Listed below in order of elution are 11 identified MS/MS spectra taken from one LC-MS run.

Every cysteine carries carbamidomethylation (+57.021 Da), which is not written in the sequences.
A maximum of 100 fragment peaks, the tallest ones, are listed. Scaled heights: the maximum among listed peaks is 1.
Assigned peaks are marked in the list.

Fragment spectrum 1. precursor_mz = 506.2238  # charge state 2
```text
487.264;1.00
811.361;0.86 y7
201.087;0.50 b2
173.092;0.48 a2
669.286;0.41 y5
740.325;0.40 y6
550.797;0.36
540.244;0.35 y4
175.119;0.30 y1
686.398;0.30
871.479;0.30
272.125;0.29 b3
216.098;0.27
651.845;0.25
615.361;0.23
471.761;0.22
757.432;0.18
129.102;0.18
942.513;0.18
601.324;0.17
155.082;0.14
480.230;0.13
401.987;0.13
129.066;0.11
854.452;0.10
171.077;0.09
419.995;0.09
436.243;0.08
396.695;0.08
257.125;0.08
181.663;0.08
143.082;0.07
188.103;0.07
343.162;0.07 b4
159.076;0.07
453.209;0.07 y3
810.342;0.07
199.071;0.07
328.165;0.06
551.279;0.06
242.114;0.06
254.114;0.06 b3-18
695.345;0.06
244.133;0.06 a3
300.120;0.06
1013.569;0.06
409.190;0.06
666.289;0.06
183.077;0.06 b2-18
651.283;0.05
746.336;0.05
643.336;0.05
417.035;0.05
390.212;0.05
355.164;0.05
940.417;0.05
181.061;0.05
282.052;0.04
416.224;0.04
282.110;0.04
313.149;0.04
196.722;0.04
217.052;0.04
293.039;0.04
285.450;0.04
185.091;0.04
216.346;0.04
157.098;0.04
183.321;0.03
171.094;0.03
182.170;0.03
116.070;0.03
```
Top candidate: AEAAESYDR
Certainty: high
Alternative assignments: none
Chemical formula: C41H62N12O18 | Error: +2.5 ppm | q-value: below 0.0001
Likely co-fragmented peptide: TNTTSAANAAKPSGAR [z=3] - b2 216.098, y4 390.212, y5 487.264, y6 615.361, y7 686.398, y8 757.432, y9 871.479, y10 942.513

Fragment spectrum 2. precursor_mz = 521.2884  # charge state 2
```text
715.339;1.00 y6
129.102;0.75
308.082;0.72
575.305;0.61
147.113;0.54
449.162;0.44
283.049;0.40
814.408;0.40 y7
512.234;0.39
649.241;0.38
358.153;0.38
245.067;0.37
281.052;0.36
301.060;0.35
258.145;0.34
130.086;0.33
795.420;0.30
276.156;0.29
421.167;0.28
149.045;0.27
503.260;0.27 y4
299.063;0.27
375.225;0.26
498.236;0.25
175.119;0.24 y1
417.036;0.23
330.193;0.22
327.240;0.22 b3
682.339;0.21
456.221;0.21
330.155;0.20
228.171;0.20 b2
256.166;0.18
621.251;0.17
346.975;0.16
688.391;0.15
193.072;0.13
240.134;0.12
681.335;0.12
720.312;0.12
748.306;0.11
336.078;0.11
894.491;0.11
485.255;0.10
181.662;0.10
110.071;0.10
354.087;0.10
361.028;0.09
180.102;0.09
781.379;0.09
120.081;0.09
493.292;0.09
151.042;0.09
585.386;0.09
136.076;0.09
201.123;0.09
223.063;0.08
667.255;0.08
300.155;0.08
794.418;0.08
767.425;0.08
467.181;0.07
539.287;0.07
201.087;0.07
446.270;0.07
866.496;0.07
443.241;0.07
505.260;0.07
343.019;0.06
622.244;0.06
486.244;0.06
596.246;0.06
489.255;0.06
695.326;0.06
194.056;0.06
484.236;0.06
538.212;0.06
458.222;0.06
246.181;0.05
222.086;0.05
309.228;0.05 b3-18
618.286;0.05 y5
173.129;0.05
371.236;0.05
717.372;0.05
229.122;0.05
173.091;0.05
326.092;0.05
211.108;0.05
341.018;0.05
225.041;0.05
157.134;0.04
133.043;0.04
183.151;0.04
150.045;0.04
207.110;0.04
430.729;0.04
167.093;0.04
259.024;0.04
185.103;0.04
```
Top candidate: VKVPDNVDR
Certainty: fairly high
Alternative assignments: none
Chemical formula: C44H76N14O15 | Error: +0.8 ppm | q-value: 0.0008

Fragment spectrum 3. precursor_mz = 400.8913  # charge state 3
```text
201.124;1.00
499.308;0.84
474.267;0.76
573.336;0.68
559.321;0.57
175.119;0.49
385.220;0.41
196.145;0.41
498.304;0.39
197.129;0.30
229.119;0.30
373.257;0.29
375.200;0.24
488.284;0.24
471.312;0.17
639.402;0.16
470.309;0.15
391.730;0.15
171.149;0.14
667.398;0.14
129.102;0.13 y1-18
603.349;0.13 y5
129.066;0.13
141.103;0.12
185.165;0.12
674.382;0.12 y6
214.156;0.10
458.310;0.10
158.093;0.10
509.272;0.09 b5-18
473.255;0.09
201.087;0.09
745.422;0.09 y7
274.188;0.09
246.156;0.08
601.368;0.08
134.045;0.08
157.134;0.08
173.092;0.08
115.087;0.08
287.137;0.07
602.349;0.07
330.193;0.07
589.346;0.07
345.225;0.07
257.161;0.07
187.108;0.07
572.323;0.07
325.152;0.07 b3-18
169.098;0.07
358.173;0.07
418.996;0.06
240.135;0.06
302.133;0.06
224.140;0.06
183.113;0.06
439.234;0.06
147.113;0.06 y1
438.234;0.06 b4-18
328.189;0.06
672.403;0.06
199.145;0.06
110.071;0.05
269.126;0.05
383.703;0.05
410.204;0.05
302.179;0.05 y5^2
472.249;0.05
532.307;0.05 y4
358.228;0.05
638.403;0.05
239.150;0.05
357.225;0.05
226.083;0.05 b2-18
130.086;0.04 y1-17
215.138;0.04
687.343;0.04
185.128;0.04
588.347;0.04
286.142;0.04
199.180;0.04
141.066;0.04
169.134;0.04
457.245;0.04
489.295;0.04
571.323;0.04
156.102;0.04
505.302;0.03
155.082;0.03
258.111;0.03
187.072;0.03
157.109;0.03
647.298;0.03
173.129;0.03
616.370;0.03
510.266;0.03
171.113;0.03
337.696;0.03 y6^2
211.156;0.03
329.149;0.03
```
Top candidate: QDVLAAAEQKK
Certainty: fairly high
Alternative assignments: none
Chemical formula: C51H89N15O18 | Error: +0.9 ppm | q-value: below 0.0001

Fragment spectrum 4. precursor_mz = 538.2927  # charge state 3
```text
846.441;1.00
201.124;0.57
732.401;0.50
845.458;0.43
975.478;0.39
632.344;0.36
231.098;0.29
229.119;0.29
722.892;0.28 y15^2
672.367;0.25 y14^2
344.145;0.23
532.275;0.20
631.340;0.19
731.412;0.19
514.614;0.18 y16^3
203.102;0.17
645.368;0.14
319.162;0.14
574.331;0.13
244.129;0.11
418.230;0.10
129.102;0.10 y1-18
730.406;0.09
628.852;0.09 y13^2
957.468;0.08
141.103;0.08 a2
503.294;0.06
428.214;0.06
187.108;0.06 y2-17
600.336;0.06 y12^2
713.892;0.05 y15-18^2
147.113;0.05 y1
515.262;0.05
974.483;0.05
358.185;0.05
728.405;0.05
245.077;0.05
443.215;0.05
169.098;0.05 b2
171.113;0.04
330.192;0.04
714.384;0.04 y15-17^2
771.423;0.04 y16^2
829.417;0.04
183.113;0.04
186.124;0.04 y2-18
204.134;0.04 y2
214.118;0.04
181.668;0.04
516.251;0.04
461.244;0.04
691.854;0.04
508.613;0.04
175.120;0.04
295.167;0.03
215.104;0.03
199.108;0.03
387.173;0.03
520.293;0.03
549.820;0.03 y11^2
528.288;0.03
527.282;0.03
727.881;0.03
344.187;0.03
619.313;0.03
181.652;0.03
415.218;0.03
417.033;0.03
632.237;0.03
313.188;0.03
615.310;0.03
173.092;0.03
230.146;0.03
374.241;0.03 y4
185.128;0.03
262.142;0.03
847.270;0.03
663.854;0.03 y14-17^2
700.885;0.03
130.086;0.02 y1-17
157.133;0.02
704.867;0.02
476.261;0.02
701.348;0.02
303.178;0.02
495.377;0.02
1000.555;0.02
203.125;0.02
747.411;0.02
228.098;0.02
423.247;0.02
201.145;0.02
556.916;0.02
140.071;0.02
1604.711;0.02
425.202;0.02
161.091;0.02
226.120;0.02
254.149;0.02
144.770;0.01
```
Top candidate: APTSGTVDRPGTVGLGK
Certainty: fairly high
Alternative assignments: none
Chemical formula: C68H117N21O24 | Error: -1.1 ppm | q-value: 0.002
Likely co-fragmented peptide: VEDVVNVGDK [z=2] - b2 229.119, y2 262.142, y3 319.162, b3 344.145, y4 418.230, b4 443.215, y5 532.275, y6 631.340, y7 730.406, y9 974.483

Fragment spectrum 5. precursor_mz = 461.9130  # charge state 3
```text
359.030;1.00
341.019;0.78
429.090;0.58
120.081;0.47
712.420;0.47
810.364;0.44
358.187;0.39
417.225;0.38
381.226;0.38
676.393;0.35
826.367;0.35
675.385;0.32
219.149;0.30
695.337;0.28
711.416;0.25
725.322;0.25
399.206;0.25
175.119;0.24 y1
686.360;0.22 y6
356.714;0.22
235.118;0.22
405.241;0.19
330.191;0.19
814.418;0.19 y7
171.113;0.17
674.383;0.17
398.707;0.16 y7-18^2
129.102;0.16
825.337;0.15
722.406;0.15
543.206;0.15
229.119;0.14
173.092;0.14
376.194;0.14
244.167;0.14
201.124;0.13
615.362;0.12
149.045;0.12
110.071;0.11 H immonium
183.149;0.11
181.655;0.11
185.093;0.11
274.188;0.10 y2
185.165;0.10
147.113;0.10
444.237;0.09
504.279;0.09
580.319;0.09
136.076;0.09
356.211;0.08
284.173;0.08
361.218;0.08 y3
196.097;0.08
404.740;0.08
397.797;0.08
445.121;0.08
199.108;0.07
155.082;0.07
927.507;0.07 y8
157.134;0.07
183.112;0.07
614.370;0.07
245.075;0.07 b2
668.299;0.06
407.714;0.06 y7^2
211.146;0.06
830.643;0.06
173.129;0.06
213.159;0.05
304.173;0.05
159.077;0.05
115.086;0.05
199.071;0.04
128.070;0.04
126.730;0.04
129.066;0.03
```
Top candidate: EDIVIQSTHSVR
Certainty: fairly high
Alternative assignments: none
Chemical formula: C58H98N18O21 | Error: +1.3 ppm | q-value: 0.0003

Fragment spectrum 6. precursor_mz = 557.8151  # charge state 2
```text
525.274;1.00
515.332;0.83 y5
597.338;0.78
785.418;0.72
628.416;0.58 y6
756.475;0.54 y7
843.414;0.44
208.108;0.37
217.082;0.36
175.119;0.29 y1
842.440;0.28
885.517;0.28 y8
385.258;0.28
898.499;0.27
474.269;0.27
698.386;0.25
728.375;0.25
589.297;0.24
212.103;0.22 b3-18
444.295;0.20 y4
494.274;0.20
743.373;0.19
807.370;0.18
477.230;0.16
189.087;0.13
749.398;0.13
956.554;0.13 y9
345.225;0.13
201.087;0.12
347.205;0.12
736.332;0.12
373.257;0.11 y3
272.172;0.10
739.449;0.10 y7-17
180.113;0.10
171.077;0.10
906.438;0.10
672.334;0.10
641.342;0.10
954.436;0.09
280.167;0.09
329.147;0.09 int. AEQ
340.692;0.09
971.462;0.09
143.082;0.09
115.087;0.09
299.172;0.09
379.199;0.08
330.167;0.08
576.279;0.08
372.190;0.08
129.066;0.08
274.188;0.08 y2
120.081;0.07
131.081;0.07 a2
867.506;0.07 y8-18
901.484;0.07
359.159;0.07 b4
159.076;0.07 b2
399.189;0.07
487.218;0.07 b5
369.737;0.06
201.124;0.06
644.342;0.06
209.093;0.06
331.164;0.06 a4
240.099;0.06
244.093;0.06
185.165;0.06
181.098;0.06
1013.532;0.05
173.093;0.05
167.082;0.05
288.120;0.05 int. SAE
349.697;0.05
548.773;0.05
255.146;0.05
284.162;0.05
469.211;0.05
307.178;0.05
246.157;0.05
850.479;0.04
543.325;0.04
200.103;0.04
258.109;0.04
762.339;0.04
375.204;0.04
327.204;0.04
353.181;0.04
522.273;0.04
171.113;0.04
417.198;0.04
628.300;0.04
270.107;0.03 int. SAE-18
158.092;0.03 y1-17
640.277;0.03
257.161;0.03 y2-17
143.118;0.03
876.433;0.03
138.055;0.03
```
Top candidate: ASAEQIAAVVR
Certainty: high
Alternative assignments: none
Chemical formula: C47H83N15O16 | Error: +1.3 ppm | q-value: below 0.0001
Likely co-fragmented peptide: TDLSTPDLPR [z=2] - b2 217.082, y2 272.172, b3 330.167, y3 385.258, b4 417.198, y5 597.338, y6 698.386, y7 785.418, b8 843.414, y8 898.499, y9 1013.532

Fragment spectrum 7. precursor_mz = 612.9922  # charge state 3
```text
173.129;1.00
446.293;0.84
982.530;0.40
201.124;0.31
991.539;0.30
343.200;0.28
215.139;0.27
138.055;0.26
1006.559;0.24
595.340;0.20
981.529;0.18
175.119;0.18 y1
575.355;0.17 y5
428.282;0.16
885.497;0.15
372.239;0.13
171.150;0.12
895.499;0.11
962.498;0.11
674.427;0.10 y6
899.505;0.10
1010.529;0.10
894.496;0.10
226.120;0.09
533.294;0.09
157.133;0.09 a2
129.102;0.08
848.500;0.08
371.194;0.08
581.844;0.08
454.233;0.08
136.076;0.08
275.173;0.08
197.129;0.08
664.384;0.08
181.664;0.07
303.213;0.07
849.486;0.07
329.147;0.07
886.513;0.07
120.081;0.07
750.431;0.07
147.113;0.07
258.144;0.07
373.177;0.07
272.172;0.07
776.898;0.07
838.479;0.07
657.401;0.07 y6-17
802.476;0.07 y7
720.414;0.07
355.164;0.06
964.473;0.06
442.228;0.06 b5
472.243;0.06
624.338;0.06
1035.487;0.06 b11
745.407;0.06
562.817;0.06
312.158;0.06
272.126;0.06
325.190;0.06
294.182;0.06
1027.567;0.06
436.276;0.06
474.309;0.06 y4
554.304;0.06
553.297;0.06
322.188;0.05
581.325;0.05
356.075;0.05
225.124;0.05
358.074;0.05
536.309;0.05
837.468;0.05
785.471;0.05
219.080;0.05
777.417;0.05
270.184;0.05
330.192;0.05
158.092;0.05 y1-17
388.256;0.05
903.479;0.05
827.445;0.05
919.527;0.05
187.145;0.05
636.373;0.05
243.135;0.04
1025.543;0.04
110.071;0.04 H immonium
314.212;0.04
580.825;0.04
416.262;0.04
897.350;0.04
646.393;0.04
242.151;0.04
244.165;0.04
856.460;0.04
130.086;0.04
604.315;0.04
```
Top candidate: LAAGEHAGQEAQVTVTVR
Certainty: fairly high
Alternative assignments: none
Chemical formula: C77H129N25O27 | Error: +3.2 ppm | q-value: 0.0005

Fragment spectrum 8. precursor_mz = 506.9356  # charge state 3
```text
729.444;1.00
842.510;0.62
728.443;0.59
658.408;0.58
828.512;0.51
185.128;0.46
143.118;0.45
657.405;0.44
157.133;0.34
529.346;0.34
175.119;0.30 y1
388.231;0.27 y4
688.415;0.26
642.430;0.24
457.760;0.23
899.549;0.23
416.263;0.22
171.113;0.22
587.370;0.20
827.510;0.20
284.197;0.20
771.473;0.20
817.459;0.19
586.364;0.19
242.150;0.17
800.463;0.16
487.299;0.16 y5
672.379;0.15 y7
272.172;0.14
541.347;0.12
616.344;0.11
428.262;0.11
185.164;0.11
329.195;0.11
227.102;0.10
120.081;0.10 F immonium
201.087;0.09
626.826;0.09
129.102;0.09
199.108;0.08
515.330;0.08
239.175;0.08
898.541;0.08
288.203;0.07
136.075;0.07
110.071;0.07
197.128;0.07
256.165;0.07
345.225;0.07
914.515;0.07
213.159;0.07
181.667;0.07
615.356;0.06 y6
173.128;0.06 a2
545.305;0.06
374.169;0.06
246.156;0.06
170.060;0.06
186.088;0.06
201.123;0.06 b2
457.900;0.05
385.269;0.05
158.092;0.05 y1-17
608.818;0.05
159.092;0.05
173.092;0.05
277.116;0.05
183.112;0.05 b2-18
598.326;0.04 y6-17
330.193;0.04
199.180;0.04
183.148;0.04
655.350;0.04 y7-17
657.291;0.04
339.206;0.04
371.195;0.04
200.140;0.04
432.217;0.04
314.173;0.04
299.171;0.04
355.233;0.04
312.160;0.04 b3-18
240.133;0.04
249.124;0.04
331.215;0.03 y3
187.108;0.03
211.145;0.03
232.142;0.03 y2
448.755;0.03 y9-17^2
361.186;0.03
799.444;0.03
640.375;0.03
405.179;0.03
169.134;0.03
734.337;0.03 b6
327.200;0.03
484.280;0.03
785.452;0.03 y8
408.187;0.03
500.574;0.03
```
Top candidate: LSEFEQLGQVGVGR
Certainty: fairly high
Alternative assignments: none
Chemical formula: C66H107N19O22 | Error: +0.8 ppm | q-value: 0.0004
Likely co-fragmented peptide: AVAELLAVAR [z=2] - b2 171.113, b3 242.150, y2 246.156, y3 345.225, b4 371.195, y4 416.263, b5 484.280, y5 529.346, y6 642.430, y7 771.473, y8 842.510

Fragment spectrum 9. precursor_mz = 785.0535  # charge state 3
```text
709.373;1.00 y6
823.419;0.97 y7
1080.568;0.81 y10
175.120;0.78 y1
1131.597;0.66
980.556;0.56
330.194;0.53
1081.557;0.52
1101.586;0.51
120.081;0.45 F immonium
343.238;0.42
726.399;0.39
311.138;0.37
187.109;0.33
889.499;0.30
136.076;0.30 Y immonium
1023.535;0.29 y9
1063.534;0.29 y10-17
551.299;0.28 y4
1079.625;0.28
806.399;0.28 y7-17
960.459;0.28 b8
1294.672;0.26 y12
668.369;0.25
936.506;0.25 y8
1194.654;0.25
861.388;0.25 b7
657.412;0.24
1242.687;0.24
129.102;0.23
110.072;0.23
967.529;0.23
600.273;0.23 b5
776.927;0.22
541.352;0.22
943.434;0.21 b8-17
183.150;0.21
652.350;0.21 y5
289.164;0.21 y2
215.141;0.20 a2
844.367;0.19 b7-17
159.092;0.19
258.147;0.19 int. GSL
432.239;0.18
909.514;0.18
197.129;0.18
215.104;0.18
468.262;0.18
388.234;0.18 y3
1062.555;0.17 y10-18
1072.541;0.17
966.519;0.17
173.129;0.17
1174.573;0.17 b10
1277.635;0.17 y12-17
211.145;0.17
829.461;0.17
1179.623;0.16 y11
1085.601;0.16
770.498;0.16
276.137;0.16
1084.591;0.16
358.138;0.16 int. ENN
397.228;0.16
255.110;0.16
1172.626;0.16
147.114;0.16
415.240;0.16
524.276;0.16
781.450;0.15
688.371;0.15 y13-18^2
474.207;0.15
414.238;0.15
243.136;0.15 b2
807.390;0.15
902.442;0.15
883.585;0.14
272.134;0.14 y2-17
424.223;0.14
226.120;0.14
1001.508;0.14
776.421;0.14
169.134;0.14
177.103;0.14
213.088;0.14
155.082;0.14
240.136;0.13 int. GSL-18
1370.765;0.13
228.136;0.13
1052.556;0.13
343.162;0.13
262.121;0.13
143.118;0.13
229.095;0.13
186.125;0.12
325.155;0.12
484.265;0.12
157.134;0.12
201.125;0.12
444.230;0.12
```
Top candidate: LENNEFNVVDVGSLNGTYVNR
Certainty: high
Alternative assignments: none
Chemical formula: C101H157N29O36 | Error: +1.7 ppm | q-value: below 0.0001

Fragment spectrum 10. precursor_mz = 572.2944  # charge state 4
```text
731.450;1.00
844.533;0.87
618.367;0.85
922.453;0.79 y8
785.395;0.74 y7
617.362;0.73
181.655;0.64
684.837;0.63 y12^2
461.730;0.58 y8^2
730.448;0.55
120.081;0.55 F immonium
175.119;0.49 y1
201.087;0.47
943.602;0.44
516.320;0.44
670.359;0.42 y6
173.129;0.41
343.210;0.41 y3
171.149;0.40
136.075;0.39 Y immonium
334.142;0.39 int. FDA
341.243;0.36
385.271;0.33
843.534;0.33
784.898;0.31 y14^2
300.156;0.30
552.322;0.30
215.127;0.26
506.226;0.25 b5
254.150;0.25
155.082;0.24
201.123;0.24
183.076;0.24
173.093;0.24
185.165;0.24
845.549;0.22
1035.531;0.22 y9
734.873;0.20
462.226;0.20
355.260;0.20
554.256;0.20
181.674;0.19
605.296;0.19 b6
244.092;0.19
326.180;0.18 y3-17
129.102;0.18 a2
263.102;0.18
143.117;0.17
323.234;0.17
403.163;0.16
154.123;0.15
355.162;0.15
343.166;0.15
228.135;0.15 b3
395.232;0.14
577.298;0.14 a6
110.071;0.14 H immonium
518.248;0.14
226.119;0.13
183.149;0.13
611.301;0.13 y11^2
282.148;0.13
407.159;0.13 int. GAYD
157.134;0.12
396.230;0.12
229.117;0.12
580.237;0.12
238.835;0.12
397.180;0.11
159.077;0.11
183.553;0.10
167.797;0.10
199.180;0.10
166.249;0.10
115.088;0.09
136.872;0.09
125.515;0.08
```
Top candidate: VGAYDVITVFDAIHDQAQPAR
Certainty: high
Alternative assignments: none
Chemical formula: C102H156N28O32 | Error: +1.9 ppm | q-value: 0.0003
Likely co-fragmented peptide: EAVLLTLLDR [z=2] - b2 201.087, b3 300.156, y5 617.362, y6 730.448, y7 843.534

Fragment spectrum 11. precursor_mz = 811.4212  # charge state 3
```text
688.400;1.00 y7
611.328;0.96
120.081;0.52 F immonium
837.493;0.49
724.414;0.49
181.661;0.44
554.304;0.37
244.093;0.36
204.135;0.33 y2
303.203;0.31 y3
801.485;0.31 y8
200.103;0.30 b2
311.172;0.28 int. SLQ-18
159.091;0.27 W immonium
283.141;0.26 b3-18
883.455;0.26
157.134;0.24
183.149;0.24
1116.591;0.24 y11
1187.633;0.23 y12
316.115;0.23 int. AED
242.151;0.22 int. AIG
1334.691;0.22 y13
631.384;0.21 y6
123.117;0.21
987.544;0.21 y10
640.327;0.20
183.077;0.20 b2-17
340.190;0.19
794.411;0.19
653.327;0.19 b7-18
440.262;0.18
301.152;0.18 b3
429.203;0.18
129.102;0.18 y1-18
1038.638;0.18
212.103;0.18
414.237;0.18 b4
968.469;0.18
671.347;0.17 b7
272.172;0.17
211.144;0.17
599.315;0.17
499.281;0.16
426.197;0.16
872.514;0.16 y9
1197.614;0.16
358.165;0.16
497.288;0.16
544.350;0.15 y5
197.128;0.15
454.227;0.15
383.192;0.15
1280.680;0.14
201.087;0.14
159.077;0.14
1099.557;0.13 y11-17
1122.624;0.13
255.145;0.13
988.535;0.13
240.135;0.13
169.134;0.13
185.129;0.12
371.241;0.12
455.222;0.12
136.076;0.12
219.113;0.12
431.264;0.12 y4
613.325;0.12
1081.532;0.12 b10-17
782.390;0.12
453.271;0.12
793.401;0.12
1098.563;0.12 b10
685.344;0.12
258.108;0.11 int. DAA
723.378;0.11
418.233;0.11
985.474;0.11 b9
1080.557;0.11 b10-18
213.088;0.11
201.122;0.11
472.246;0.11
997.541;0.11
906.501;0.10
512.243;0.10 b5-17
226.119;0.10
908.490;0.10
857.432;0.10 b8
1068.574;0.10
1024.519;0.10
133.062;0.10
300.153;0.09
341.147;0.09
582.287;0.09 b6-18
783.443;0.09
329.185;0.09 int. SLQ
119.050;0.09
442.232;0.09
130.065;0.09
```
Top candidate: AQTIDAAWQLFAEDAIGSLQVGK
Certainty: high
Alternative assignments: none
Chemical formula: C109H170N28O35 | Error: +1.4 ppm | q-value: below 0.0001

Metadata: Taxon: Mycobacterium tuberculosis H37Rv. Digestion of the proteins employed trypsin. Spectrometer: Orbitrap Eclipse.